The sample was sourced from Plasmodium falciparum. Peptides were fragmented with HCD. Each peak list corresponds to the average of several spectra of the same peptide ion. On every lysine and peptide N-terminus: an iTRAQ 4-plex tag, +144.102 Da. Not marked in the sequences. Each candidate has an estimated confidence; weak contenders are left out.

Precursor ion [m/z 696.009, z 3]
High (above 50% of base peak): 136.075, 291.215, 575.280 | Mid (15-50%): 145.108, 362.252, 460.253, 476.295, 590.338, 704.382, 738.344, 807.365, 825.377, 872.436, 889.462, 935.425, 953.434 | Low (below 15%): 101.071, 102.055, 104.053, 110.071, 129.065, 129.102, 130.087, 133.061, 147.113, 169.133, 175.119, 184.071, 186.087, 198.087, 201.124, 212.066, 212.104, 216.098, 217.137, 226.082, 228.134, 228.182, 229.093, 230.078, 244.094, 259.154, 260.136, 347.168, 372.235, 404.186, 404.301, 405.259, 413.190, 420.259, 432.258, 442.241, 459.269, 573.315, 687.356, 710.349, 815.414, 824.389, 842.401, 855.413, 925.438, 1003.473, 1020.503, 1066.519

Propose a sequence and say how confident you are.
DSIDYSQLMGQNNNAK
Probability correct: 99%

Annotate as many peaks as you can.
101.071 is imm(Q); 104.053 is imm(M); 136.075 is imm(Y); 145.108 is whole tag; 186.087 is internal GQ; 198.087 is internal SQ-H2O; 201.124 is internal SI; 216.098 is internal SQ; 229.093 is internal NN; 260.136 is b1; 291.215 is y1; 347.168 is b2; 362.252 is y2; 432.258 is a3; 442.241 is b3-H2O; 459.269 is y3-NH3; 460.253 is b3; 476.295 is y3; 573.315 is y4-NH3; 575.280 is b4; 590.338 is y4; 687.356 is y5-NH3; 704.382 is y5; 710.349 is a5; 738.344 is b5; 807.365 is b6-H2O; 815.414 is y6-NH3; 825.377 is b6; 872.436 is y7-NH3; 889.462 is y7; 925.438 is a7; 935.425 is b7-H2O; 953.434 is b7; 1003.473 is y8-NH3; 1020.503 is y8; 1066.519 is b8

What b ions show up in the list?
b1, b2, b3, b4, b5, b6, b7 and b8.

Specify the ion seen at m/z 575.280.
The peak at m/z 575.280 is assigned to b4, which represents the first 4 residues (DSID), charge 1+.